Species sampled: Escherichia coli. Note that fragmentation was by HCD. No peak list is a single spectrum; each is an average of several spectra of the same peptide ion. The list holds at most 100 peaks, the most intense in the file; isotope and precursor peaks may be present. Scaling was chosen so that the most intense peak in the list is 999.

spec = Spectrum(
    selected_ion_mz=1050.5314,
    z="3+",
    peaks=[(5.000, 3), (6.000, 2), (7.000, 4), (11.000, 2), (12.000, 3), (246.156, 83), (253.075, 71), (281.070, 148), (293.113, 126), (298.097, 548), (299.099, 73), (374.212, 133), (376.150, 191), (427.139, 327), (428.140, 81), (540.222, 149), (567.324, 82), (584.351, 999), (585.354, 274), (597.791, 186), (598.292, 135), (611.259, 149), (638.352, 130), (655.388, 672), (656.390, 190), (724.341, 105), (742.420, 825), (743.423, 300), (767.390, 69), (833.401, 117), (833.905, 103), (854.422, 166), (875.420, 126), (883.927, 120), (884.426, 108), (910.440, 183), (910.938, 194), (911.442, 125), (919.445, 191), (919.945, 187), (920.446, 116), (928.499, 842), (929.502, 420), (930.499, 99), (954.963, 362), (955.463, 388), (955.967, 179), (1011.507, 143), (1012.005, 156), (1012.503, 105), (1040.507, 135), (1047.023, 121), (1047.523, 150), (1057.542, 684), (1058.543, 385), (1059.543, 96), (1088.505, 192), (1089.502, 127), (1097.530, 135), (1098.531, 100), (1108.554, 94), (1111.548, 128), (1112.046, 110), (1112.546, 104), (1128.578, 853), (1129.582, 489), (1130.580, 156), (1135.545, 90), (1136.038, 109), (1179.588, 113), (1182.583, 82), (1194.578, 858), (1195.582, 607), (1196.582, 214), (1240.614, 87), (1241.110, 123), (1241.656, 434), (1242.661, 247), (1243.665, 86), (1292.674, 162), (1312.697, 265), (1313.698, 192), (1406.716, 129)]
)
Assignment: C[Carbamidomethyl]HELALLRDALNSGDTAALAEWSAPIQAR (confidence 99%)
Elemental formula: C135H217N41O44S
Share of listed intensity explained: 78%
Cleavages seen: 21 of 28
Species: Escherichia coli
Stretches of unproven order: C1-H2, L7-D9, S13-D15, P25-I26, A28-R29
Ion assignments: 246.156: y2, 298.097: b2, 299.099: b2 isotope, 374.212: y3, 427.139: b3, 428.140: b3 isotope, 540.222: b4, 567.324: y5-NH3, 584.351: y5, 585.354: y5 isotope, 611.259: b5, 655.388: y6, 656.390: y6 isotope, 724.341: b6, 742.420: y7, 743.423: y7 isotope, 833.401: b15(2+), 833.905: b15(2+) isotope, 875.420: b16-NH3(2+), 883.927: b16(2+), 884.426: b16(2+) isotope, 910.440: b17-H2O(2+), 910.938: b17-H2O(2+) isotope, 911.442: b17-H2O(2+) 2nd isotope, 919.445: b17(2+), 919.945: b17(2+) isotope, 920.446: b17(2+) 2nd isotope, 928.499: y8, 929.502: y8 isotope, 930.499: y8 2nd isotope, 954.963: b18(2+), 955.463: b18(2+) isotope, 955.967: b18(2+) 2nd isotope, 1011.507: b19(2+), 1012.005: b19(2+) isotope, 1012.503: b19(2+) 2nd isotope, 1040.507: y9-NH3, 1047.023: b20(2+), 1047.523: b20(2+) isotope, 1057.542: y9, 1058.543: y9 isotope, 1059.543: y9 2nd isotope, 1108.554: b9, 1111.548: b21(2+), 1112.046: b21(2+) isotope, 1112.546: b21(2+) 2nd isotope, 1128.578: y10, 1129.582: y10 isotope, 1130.580: y10 2nd isotope, 1179.588: b10, 1241.656: y11, 1242.661: y11 isotope, 1243.665: y11 2nd isotope, 1292.674: b11, 1312.697: y12, 1313.698: y12 isotope, 1406.716: b12